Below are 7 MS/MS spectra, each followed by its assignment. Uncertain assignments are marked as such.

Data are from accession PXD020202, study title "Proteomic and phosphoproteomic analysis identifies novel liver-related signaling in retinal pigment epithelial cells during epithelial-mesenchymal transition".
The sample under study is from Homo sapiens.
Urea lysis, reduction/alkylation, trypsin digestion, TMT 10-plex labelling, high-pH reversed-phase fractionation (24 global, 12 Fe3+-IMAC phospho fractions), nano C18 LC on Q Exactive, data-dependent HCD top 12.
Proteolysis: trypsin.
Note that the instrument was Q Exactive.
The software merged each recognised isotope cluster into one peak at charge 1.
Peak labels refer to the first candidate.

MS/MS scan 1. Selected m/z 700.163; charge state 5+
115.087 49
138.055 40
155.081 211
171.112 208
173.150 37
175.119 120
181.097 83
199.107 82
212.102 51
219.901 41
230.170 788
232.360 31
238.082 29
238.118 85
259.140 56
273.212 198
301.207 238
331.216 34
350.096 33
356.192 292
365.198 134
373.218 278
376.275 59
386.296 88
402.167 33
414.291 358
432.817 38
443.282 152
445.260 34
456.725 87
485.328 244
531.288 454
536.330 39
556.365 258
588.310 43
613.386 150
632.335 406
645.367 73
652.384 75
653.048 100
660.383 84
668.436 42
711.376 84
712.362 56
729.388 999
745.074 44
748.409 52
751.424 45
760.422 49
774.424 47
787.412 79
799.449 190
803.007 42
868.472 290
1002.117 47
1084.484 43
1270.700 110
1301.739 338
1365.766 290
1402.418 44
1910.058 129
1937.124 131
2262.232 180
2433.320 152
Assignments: 175.12 = y1, 373.22 = y3, 531.29 = y5, 632.34 = y6, 729.39 = y7, 365.20 = y7^2+, 301.21 = b1, 414.29 = b2, 485.33 = b3, 556.37 = b4, 613.39 = b5, 799.45 = b7, 259.14 = y2-17, 356.19 = y3-17, 711.38 = y7-18, 712.36 = y7-17, 868.47 = b8-98, 273.21 = a1, 386.30 = a2, 155.08 = internal PG, 171.11 = internal TP-28, 181.10 = internal TP-18, 199.11 = internal TP, 212.10 = internal GPG, 230.17 = whole tag
Best hit: [+229.1629]-ALAAGADS[+79.9663]PK[+229.1629]TEEARPSPAPGPGTPTGTPTR
Assignment confidence: 50%
Alternative assignments: [+229.1629]-ALAAGADSPK[+229.1629]TEEARPSPAPGPGT[+79.9663]PTGTPTR (confidence 20%); [+229.1629]-ALAAGADSPK[+229.1629]TEEARPS[+79.9663]PAPGPGTPTGTPTR (confidence 10%)
These differ only in where the modification sits.

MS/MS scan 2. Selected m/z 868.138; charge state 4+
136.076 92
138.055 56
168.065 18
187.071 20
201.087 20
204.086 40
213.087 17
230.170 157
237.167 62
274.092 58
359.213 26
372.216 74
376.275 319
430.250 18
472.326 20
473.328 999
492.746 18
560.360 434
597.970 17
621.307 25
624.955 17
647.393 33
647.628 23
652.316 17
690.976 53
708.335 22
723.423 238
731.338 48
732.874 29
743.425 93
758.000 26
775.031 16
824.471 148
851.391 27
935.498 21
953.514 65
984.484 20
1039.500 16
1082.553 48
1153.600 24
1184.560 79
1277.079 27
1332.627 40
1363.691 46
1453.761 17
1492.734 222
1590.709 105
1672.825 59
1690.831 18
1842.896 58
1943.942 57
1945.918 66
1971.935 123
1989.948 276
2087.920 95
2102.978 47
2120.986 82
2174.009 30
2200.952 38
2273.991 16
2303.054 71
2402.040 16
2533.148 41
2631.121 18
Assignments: 376.28 = y1, 473.33 = y2, 237.17 = y2^2+, 560.36 = y3, 723.42 = y4, 824.47 = y5, 953.51 = y6, 1082.55 = y7, 1153.60 = y8, 743.43 = b4, 372.22 = b4^2+, 1332.63 = b8, 731.34 = b9^2+, 1590.71 = b10, 935.50 = y6-18, 1363.69 = b9-98, 1492.73 = b10-98, 1690.83 = b12-98, 2087.92 = b15-98, 201.09 = internal AE, 136.08 = imm. Y, 230.17 = whole tag
Best hit: [+229.1629]-IERDS[+79.9663]REHEEPTTS[+79.9663]EMAEETYSPK[+229.1629]
Assignment confidence: 50%
Alternative assignments: [+229.1629]-IERDS[+79.9663]REHEEPTT[+79.9663]SEMAEETYSPK[+229.1629] (confidence 35%); [+229.1629]-IERDS[+79.9663]REHEEPT[+79.9663]TSEMAEETYSPK[+229.1629] (confidence 10%)
These differ only in where the modification sits.

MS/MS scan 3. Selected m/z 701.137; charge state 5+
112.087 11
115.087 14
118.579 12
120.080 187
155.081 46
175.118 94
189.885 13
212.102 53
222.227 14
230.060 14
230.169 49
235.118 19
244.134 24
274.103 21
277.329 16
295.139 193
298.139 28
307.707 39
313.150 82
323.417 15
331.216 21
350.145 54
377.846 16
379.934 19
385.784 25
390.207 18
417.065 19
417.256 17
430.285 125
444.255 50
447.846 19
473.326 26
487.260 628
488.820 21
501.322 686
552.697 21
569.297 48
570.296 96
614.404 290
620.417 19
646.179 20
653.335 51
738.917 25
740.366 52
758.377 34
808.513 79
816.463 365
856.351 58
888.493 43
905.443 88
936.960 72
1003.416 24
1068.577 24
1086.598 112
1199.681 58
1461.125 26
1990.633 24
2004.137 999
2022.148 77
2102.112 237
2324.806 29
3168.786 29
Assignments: 175.12 = y1, 390.21 = y4, 487.26 = y5, 244.13 = y5^2+, 856.35 = y8, 1003.42 = y9, 331.22 = b1, 430.29 = b2, 501.32 = b3, 614.40 = b4, 816.46 = b6, 1086.60 = b9, 1199.68 = b10, 570.30 = y6-98, 758.38 = y8-98, 905.44 = y9-98, 1068.58 = b9-18, 473.33 = a3, 155.08 = internal PG, 212.10 = internal PGG, 235.12 = internal PH, 274.10 = internal SDA, 313.15 = internal TPGG, 350.15 = internal PHD, 112.09 = imm. R-17, 120.08 = imm. F, 230.17 = whole tag
Best hit: [+229.1629]-TVAISDAAQLPHDYC[+57.0215]TTPGGTLFSTT[+79.9663]PGGTR
Assignment confidence: 85%
Order not shown by the fragments: S5-D6, A7-Q9, P11-L22, S24-T26, G28-T30

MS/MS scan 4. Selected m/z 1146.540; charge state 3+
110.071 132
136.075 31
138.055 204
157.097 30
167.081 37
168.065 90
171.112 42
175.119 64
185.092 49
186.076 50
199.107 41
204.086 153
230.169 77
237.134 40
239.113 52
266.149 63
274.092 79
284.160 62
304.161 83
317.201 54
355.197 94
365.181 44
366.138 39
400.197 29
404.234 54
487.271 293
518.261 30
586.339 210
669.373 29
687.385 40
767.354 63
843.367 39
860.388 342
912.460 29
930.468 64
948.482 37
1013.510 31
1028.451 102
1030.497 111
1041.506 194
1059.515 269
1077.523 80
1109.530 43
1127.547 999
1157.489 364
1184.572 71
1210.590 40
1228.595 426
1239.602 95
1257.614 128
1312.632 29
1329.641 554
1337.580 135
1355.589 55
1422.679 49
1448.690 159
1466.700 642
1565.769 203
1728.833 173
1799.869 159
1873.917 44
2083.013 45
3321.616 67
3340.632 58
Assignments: 175.12 = y1, 304.16 = y2, 860.39 = y7, 1030.50 = y9, 1127.55 = y10, 1228.60 = y11, 1329.64 = y12, 1466.70 = y13, 1565.77 = y14, 1728.83 = y15, 1799.87 = y16, 2083.01 = y19, 317.20 = b1, 404.23 = b2, 1028.45 = b8, 1157.49 = b9, 1355.59 = b11, 843.37 = y7-17, 1109.53 = y10-18, 1210.59 = y11-18, 1448.69 = y13-18, 487.27 = b3-98, 586.34 = b4-98, 687.39 = b5-98, 767.35 = b5-18, 930.47 = b8-98, 1059.52 = b9-98, 1257.61 = b11-98, 1337.58 = b11-18, 157.10 = internal PS-28, 167.08 = internal PS-18, 171.11 = internal VA, 185.09 = internal PS, 199.11 = internal PT, 237.13 = internal VH, 239.11 = internal HT, 266.15 = internal PSV-18, 284.16 = internal PSV, 355.20 = internal PSVA, 400.20 = internal YVH, 518.26 = internal PSVAY, 110.07 = imm. H, 136.08 = imm. Y, 230.17 = whole tag
Best hit: [+229.1629]-SST[+79.9663]VTGGEEPTPSVAYVHTTPGLPSGWEER
Assignment confidence: 90%
Order not shown by the fragments: T3-E8, P10-T11, P12-V14, G22-L23, P24-E28

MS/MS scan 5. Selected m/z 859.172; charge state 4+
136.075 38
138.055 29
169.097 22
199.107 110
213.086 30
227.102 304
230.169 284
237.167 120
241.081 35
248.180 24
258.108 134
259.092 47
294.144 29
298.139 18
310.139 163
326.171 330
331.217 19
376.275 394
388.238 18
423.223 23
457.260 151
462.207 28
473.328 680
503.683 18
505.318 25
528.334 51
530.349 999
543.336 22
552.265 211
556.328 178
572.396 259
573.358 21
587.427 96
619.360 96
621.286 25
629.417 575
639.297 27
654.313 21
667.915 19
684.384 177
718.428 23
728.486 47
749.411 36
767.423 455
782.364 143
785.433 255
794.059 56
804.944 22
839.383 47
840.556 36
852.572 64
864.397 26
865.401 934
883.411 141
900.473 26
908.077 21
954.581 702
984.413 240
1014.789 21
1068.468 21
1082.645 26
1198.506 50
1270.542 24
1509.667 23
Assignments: 376.28 = y1, 473.33 = y2, 237.17 = y2^2+, 530.35 = y3, 629.42 = y4, 728.49 = y5, 954.58 = y7, 1082.65 = y9, 331.22 = b1, 388.24 = b2, 782.36 = b5, 883.41 = b6, 457.26 = b3-98, 556.33 = b4-98, 684.38 = b5-98, 785.43 = b6-98, 865.40 = b6-18, 169.10 = internal AP, 199.11 = internal TP, 213.09 = internal PD, 227.10 = internal PE, 241.08 = internal EE-18, 258.11 = internal DAA, 259.09 = internal EE, 298.14 = internal APE, 310.14 = internal PPD, 326.17 = internal PDL, 423.22 = internal PPDL, 552.27 = internal PPDLE, 639.30 = internal PPDLES, 230.17 = whole tag
Best hit: [+229.1629]-TGS[+79.9663]VQTPPDLESSEEVDAAEGAPEVVGPK[+229.1629]
Assignment confidence: 90%
Order not shown by the fragments: S3-Q5, P7-E20, G21-A22, P23-E24

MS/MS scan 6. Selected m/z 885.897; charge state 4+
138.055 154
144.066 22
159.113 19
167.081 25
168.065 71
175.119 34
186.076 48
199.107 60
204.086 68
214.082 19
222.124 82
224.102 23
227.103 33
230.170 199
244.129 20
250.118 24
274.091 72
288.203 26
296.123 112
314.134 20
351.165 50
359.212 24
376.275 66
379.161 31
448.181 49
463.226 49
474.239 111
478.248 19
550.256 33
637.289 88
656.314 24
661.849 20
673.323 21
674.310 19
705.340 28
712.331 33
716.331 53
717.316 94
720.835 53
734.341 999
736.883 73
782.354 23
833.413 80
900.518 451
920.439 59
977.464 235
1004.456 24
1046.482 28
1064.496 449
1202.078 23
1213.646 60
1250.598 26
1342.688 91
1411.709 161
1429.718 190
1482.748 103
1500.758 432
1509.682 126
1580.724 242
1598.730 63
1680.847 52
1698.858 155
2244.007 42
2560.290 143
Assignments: 175.12 = y1, 463.23 = y5, 550.26 = y6, 637.29 = y7, 734.34 = y8, 833.41 = y9, 920.44 = y10, 977.46 = y11, 1064.50 = y12, 1250.60 = y14, 359.21 = b1, 474.24 = b2, 656.31 = b7^2+, 720.84 = b8^2+, 1598.73 = b10, 716.33 = y8-18, 717.32 = y8-17, 1046.48 = y12-18, 900.52 = b4-98, 1213.65 = b7-98, 1342.69 = b8-98, 1429.72 = b9-98, 1509.68 = b9-18, 1500.76 = b10-98, 1580.72 = b10-18, 1698.86 = b12-98, 199.11 = internal PT, 227.10 = internal PE, 244.13 = internal VSG, 296.12 = internal PSE-18, 314.13 = internal PSE, 230.17 = whole tag
Best hit: [+229.1629]-EDK[+229.1629]S[+79.9663]PSEESAPTTS[+79.9663]PESVSGSVPSSGSSGR
Assignment confidence: 65%
Alternative assignments: [+229.1629]-EDK[+229.1629]S[+79.9663]PSEESAPTT[+79.9663]SPESVSGSVPSSGSSGR (confidence 15%); [+229.1629]-EDK[+229.1629]S[+79.9663]PSEESAPT[+79.9663]TSPESVSGSVPSSGSSGR (confidence 10%); [+229.1629]-EDK[+229.1629]SPS[+79.9663]EESAPTTS[+79.9663]PESVSGSVPSSGSSGR (confidence 5%)
These differ only in where the modification sits.

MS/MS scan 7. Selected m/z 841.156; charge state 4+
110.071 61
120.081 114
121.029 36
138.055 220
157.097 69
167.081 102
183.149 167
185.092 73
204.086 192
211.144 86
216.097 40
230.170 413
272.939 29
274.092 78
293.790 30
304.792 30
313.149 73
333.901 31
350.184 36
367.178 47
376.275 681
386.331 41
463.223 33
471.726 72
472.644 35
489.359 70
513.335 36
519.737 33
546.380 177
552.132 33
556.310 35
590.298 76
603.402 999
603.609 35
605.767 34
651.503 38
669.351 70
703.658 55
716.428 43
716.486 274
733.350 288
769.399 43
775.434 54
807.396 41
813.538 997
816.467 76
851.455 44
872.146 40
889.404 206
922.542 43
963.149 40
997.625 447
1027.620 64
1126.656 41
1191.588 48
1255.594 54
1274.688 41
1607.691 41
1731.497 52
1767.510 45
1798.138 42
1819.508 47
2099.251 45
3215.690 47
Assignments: 376.28 = y1, 489.36 = y2, 546.38 = y3, 603.40 = y4, 716.49 = y5, 813.54 = y6, 997.63 = y8, 733.35 = b4, 669.35 = b4-64, 889.40 = b6-98, 157.10 = internal PS-28, 167.08 = internal PS-18, 183.15 = internal PL-28, 185.09 = internal PS, 211.14 = internal PL, 216.10 = internal NT, 313.15 = internal PNT, 120.08 = imm. F, 230.17 = whole tag
Best hit: [+229.1629]-M[+15.9949]QNNSS[+79.9663]PSISPNTSFTSDGSPSPLGGIK[+229.1629]
Assignment confidence: 55%
Alternative assignments: [+229.1629]-M[+15.9949]QNNS[+79.9663]SPSISPNTSFTSDGSPSPLGGIK[+229.1629] (confidence 10%); [+229.1629]-M[+15.9949]QNNSSPSIS[+79.9663]PNTSFTSDGSPSPLGGIK[+229.1629] (confidence 10%)
These differ only in where the modification sits.